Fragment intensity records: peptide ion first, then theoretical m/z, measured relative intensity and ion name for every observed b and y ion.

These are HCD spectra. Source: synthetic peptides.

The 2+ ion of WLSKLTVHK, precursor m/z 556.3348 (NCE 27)
147.113 20 y1
284.172 19 y2
300.171 34 b2
383.240 4 y3
387.203 8 b3
406.753 18 y7++
463.295 16 y8++
483.282 17 b8++
484.288 12 y4
515.298 3 b4
597.372 18 y5
628.382 4 b5
725.467 9 y6
729.429 3 b6
812.499 100 y7
828.498 12 b7
925.583 13 y8
965.557 16 b8

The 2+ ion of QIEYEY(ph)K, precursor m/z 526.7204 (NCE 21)
147.113 6 y1
242.150 22 b2
341.628 3 y4++
371.193 5 b3
390.142 41 y2
406.149 33 y5++
462.691 4 y6++
519.185 75 y3
663.298 2 b5
682.248 100 y4
811.291 50 y5
924.375 5 y6

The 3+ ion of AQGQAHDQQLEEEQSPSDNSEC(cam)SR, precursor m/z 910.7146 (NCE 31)
175.119 3 y1
200.103 11 b2
257.124 2 b3
262.151 5 y2
385.183 2 b4
418.686 2 b8++
422.182 10 y3
482.715 10 b9++
526.209 28 y9++
539.257 7 b10++
551.224 7 y4
569.725 9 y10++
593.279 7 b6
603.779 7 b11++
638.256 11 y5
668.300 7 b12++
708.306 8 b7
732.821 3 b13++
752.299 23 y6
836.365 11 b8
840.366 2 b15++
867.326 12 y7
954.358 18 y8
964.423 23 b9
1051.411 100 y9
1077.507 20 b10
1138.443 39 y10
1206.550 17 b11
1266.501 9 y11
1335.592 8 b12
1395.544 4 y12
1464.635 8 b13
1524.587 3 y13
1592.694 3 b14
1653.629 2 y14
1679.726 2 b15

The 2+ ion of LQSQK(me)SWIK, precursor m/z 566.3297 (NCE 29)
147.113 37 y1
242.150 29 b2
260.197 12 y2
329.182 2 b3
436.735 7 b7++
445.758 13 y7++
446.276 6 y3
493.277 2 b8++
509.788 35 y8++
533.308 6 y4
599.351 2 b5
675.419 6 y5
686.383 10 b6
803.477 7 y6
872.462 54 b7
890.509 100 y7
985.547 45 b8
1018.568 5 y8

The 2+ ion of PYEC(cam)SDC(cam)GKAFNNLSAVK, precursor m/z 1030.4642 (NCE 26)
147.113 15 y1
246.181 22 y2
261.123 24 b2
317.218 34 y3
390.166 42 b3
404.250 60 y4
517.334 15 y5
550.197 12 b4
631.377 18 y6
637.229 16 b5
745.420 31 y7
752.256 74 b6
828.843 16 b14++
835.885 43 y15++
892.489 42 y8
900.406 100 y16++
907.877 37 b16++
957.411 59 b17++
963.526 63 y9
981.938 51 y17++
1097.403 60 b9
1148.642 27 y11
1168.440 32 b10
1308.673 55 y12
1315.508 22 b11
1423.700 16 y13
1510.732 38 y14
1656.678 27 b14
1670.762 20 y15
1743.710 17 b15
1814.747 17 b16

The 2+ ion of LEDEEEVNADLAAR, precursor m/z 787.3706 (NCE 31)
175.119 14 y1
243.134 40 b2
246.156 12 y2
317.193 16 y3
358.161 32 b3
430.277 31 y4
487.203 14 b4
545.304 22 y5
616.246 7 b5
616.341 29 y6
730.384 100 y7
745.289 11 b6
829.453 72 y8
844.357 4 b7
958.495 66 y9
1087.538 51 y10
1216.580 19 y11
1331.607 51 y12
1460.650 3 y13

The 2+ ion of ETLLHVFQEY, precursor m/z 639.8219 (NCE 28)
182.081 100 y1
231.098 9 b2
311.124 15 y2
344.182 5 b3
420.734 1 b7++
439.182 8 y3
457.266 1 b4
484.764 11 b8++
549.285 10 b9++
586.251 3 y4
594.325 18 b5
693.393 35 b6
840.461 33 b7
935.462 6 y7
968.520 49 b8
1048.546 8 y8
1097.563 41 b9
1149.594 1 y9

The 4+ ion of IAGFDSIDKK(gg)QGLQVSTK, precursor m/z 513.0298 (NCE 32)
147.113 22 y1
185.128 31 b2
242.150 7 b3
248.160 10 y2
335.193 38 y3
434.261 22 y4
554.300 6 y14+++
562.320 20 y5
603.323 9 y15+++
615.862 13 y10++
673.375 72 y11++
675.404 12 y6
729.917 33 y12++
732.425 35 y7
773.433 73 y13++
830.947 100 y14++
860.484 21 y8
904.481 7 y15++
932.992 9 y16++
1102.621 10 y9

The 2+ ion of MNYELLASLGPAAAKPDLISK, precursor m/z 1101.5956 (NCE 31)
147.113 6 y1
234.145 17 y2
246.091 25 b2
347.229 7 y3
409.154 16 b3
460.313 10 y4
538.197 35 b4
575.340 3 y5
584.340 4 y12++
651.281 22 b5
672.393 72 y6
684.398 3 y14++
719.917 4 y15++
764.365 15 b6
800.488 18 y7
833.001 3 y17++
835.402 8 b7
871.525 12 y8
922.434 6 b8
942.562 11 y9
979.054 5 y19++
1013.599 5 y10
1035.518 3 b9
1110.652 54 y11
1167.673 100 y12
1280.757 25 y13
1331.666 3 b13
1367.789 61 y14
1438.826 51 y15
1551.911 26 y16
1664.995 9 y17
1742.878 3 b17
1794.037 3 y18

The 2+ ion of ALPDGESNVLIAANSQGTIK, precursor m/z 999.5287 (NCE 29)
147.113 3 y1
185.128 3 b2
260.197 3 y2
361.245 1 y3
418.266 7 y4
546.325 3 y5
633.357 8 y6
670.304 1 b7
747.400 15 y7
818.437 25 y8
883.416 10 b9
889.474 75 y9
907.468 100 y18++
964.010 4 y19++
996.500 13 b10
1002.558 46 y10
1109.584 5 b11
1115.642 62 y11
1214.710 12 y12
1328.753 10 y13
1415.785 16 y14
1544.828 2 y15
1601.849 6 y16
1716.876 2 y17
1813.929 3 y18